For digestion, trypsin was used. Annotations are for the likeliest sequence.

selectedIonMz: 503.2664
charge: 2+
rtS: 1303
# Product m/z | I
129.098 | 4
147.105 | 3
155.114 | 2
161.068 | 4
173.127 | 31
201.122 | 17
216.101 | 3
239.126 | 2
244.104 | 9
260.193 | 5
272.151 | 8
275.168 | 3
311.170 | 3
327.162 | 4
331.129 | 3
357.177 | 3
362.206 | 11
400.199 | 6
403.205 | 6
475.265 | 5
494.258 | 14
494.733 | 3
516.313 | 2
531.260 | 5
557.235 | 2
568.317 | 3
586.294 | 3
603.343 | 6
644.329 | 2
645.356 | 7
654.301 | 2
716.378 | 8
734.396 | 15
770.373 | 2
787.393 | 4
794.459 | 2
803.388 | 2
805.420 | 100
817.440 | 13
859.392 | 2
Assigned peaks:
m/z 275.168: y2
m/z 362.206: y3
m/z 603.343: y5
m/z 734.396: y6
m/z 805.420: y7
m/z 201.122: b2
m/z 272.151: b3
m/z 403.205: b4
m/z 531.260: b5
m/z 644.329: b6
m/z 129.098: y1-18
m/z 716.378: y6-18
m/z 787.393: y7-18
m/z 173.127: a2
m/z 494.258: precursor-18(2+)
m/z 216.101: internal SQ
Proposed sequence: TVAMQISQK
Conf.: near certain, 99%
Alternatives: none in contention
Formula: C42H76N12O14S | Theoretical neutral mass: 1004.5325 Da | Precursor error: -14.1 ppm | Explained intensity: 73% | Backbone bonds with an ion: 6 of 8 | Precursor neutral mass: 1004.518 Da